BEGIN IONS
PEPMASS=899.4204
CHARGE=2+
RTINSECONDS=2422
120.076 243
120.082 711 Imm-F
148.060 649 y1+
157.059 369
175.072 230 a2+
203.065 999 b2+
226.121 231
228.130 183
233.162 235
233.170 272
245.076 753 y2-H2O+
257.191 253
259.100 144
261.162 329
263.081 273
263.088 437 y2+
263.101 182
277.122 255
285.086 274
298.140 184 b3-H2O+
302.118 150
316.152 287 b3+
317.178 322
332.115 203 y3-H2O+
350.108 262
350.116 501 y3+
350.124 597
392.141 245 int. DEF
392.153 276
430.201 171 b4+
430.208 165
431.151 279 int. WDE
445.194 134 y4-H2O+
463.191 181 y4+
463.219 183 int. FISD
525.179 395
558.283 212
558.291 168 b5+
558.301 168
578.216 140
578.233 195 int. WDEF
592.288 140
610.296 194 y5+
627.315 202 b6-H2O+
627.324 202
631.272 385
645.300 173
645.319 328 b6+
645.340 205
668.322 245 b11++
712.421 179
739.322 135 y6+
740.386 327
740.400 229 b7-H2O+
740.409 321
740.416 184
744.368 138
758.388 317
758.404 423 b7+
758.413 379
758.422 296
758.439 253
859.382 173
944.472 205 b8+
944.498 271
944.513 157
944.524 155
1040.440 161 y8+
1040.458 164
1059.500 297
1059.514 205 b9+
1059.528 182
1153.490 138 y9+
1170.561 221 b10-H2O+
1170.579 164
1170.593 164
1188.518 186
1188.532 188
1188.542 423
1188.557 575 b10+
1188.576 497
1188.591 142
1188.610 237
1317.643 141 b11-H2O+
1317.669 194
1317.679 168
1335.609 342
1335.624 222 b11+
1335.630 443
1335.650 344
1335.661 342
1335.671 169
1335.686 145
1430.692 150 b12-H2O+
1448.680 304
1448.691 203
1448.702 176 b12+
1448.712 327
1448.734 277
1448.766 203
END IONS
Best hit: SDLNKSIWDEFISDE
Conf.: 0.99
Next best: nothing close
Chemical formula: C79H116N18O30
Monoisotopic mass: 1796.8105 Da
Error: +8.8 ppm
Share of listed intensity explained: 39%
Bonds covered: 13 of 14
Protein: Claudin domain-containing protein 1 (CLDND1, Q9NY35)
Location: 44-58
Organism: Homo sapiens
Measured neutral mass: 1796.826 Da

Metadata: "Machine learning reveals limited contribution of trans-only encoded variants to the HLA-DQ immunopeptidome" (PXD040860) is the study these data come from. Taxon: Homo sapiens. The sample: run type: fraction series; strain: IHW09063; material: HLA-homozygous B lymphoblastoid cells; medium: RPMI with 15% fetal bovine serum and sodium pyruvate; extract: HLA-DQ-bound peptides (SPVL3 antibody affinity eluate); fraction: RP-HPLC fraction 25. The peptides under study were measured in the absence of a protease digestion step. The experiment used TripleTOF 5600 as its mass spectrometer.